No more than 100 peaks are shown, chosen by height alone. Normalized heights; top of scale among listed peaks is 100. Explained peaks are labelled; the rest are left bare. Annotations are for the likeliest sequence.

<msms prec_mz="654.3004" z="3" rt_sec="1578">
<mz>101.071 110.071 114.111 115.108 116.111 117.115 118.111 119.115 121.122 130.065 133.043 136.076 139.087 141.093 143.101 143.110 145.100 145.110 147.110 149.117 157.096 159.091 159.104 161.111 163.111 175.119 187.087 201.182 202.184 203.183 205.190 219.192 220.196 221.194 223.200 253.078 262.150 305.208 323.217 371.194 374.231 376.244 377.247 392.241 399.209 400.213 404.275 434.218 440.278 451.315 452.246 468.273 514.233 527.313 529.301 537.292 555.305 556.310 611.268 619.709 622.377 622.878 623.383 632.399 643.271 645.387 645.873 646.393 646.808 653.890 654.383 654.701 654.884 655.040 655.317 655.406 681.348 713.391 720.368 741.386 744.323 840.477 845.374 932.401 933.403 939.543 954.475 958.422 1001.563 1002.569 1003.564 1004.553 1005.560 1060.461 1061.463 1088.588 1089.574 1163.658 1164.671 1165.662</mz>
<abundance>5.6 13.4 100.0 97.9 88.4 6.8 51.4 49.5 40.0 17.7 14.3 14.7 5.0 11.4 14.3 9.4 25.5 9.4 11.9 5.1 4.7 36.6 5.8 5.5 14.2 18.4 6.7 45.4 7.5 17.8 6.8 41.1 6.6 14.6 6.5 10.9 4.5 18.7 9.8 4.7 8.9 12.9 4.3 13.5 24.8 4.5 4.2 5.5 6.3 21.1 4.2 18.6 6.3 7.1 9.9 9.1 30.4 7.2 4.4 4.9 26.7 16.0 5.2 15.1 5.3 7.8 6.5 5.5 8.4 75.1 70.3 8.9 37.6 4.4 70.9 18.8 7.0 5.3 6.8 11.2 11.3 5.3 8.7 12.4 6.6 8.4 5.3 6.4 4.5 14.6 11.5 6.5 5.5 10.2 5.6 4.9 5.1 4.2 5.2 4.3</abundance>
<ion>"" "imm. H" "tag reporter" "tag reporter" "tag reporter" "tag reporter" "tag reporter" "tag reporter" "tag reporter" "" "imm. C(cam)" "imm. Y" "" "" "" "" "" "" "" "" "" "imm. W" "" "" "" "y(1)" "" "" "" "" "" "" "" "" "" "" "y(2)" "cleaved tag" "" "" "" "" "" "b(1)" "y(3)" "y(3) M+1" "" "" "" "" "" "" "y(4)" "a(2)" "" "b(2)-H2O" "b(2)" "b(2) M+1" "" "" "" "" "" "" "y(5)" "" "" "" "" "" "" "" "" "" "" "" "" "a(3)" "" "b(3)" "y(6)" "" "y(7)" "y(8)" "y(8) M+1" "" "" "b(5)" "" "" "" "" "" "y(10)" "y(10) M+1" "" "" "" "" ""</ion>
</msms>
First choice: [iTRAQ8plex]-SYWC[Carbamidomethyl]GASTTEDHSR
P(correct): 0.99
Lower-ranked matches: none found
Modifications: an iTRAQ 8-plex tag on the N-terminus and carbamidomethylation on C4
Chemical formula: C75[13C]7H121N24[15N]O29S
Monoisotopic mass: 1959.8688 Da
Mass error: +5.4 ppm
Bond coverage: 13 of 13
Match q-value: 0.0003
Neutral mass: 1959.879 Da
Order taken from the database: none

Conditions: Sample species: Penaeus vannamei. The digestion used trypsin. What were the spectra measured on? Q Exactive HF.